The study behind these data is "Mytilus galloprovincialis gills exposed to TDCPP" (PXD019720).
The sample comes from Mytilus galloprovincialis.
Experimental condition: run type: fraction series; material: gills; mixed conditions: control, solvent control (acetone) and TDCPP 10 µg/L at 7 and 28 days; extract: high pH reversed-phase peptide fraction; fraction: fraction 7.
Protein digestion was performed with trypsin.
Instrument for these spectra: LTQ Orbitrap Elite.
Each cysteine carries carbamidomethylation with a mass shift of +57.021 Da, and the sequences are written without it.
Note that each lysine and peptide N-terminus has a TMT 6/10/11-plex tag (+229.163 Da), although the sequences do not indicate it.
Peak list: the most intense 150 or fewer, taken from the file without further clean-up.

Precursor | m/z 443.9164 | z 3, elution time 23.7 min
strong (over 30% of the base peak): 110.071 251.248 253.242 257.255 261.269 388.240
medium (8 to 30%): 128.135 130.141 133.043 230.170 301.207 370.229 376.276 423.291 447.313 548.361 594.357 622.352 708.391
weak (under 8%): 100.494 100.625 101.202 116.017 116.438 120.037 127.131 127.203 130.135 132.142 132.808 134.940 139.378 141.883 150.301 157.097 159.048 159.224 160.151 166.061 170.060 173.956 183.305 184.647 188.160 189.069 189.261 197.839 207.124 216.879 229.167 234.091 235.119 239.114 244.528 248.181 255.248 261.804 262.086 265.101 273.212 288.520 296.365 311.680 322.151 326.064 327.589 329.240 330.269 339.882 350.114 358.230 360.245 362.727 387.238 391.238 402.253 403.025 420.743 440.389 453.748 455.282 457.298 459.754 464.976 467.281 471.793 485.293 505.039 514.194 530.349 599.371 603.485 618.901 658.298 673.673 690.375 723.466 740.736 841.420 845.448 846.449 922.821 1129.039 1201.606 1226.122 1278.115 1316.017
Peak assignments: y1 +K 376.276 | y2 +A 447.313 | y3 +T 548.361 | y4 +C 708.391 | y5 +H 845.448 | b1 +A 301.207 | b2 +S 388.240 | b3 +P 485.293 | b4 +H 622.352 | b4++ 311.680 | y3-H2O 530.349 | y4-H2O 690.375 | b2-H2O 370.229 | b3-H2O 467.281 | a1 273.212 | a2 360.245 | a3 457.298 | a4 594.357 | PH-CO internal 207.124 | CT-CO internal 234.091 | PH internal 235.119 | CT internal 262.086 | SPH internal 322.151 | immonium H 110.071 | immonium C(cam) 133.043 | cleaved tag 230.170 | reporter 127.131 | reporter 128.135 | reporter 130.135 | reporter 130.141 | y5 iso1 846.449
Plausible peptides: {"ASPHCTAK": "very high, 99%"}
Chemical formula: C51[13C]8H98N14[15N]2O16S; Monoisotopic mass: 1328.7277 Da; Bonds covered: 7 of 7; Protein: Ankyrin (MGAL_10B052103, A0A8B6H9A3); Residues: 578-585; Species: Mytilus galloprovincialis; Order not fixed by the main ion series: none